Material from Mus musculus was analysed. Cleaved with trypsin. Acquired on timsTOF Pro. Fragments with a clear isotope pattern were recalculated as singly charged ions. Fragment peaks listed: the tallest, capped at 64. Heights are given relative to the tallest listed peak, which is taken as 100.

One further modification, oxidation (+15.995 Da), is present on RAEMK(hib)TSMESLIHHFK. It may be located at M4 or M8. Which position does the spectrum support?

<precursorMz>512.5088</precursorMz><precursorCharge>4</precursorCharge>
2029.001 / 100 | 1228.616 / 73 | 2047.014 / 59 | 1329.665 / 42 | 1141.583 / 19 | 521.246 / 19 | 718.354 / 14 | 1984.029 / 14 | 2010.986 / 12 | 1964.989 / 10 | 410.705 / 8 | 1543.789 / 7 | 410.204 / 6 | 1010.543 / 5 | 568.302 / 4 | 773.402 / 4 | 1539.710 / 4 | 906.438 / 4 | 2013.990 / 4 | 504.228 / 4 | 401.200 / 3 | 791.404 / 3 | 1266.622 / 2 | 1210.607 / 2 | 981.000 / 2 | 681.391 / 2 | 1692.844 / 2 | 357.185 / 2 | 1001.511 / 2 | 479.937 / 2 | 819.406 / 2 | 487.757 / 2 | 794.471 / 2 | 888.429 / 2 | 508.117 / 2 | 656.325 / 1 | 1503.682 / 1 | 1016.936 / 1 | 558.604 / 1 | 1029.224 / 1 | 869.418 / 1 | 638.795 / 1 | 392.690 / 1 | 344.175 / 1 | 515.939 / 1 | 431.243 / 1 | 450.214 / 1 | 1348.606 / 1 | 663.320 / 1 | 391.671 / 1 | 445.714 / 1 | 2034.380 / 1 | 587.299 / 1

The modification sits at M4, so the peptide is RAEM(ox)K(hib)TSMESLIHHFK. y9 at 1141.583, y10 at 1228.616 and y11 at 1329.665: consistent with M4, not with M8.

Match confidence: fairly confident, 90%
Peak assignments: {"b3": 357.19, "b6-H2O++": 401.20, "b6++": 410.20, "y3": 431.24, "b4": 504.23, "y4": 568.30, "y11-H2O++": 656.33, "y5": 681.39, "b5": 718.35, "y6": 794.47, "b6": 819.41, "b7-H2O": 888.43, "b7": 906.44, "y8": 1010.54, "y9": 1141.58, "y10-H2O": 1210.61, "y10": 1228.62, "y11": 1329.67, "b11-H2O": 1348.61, "y12": 1543.79, "prec": 2047.01}